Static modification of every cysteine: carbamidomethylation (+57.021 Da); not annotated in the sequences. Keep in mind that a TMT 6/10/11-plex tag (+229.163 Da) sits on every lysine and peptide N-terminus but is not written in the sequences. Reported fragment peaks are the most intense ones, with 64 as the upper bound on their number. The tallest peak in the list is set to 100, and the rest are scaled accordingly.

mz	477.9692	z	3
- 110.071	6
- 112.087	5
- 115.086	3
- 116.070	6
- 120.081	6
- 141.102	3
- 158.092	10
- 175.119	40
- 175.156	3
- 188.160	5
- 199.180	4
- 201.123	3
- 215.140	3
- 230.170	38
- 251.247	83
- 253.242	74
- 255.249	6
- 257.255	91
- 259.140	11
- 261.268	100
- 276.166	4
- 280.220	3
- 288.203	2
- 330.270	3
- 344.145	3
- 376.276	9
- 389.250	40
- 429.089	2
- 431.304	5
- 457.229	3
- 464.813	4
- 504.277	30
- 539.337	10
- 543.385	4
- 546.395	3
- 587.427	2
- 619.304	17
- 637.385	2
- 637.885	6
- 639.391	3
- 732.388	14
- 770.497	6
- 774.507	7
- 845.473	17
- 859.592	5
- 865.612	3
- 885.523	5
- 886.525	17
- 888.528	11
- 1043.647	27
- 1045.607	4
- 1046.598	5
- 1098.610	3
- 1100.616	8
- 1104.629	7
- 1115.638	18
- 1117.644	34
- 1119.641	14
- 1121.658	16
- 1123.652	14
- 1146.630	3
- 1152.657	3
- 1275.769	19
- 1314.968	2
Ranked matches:
#1 KLIDDLTR (99%)
Modifications: only the fixed ones
Elemental formula: C58[13C]8H116N14[15N]2O18
Monoisotopic mass: 1430.8863 Da
Bond coverage: 7 of 7
Protein: Neurofilament medium polypeptide (Neurofilament 3) (MGAL_10B066059, A0A8B6BJC2)
Observed mass: 1430.886 Da
Assigned peaks: 175.119 (y1); 389.250 (y3); 230.170 (tag ion); 504.277 (y4); 1043.647 (b5); 845.473 (y7); 619.304 (y5); 732.388 (y6); 259.140 (y2-NH3); 158.092 (y1-NH3); 112.087 (imm R-NH3); 464.813 (b4^2); 276.166 (y2); 344.145 (int. IDD); 457.229 (int. LIDD); 587.427 (b1)

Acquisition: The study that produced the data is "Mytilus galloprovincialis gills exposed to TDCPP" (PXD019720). Sample species: Mytilus galloprovincialis. Digestion protease: trypsin. The instrument was LTQ Orbitrap Elite.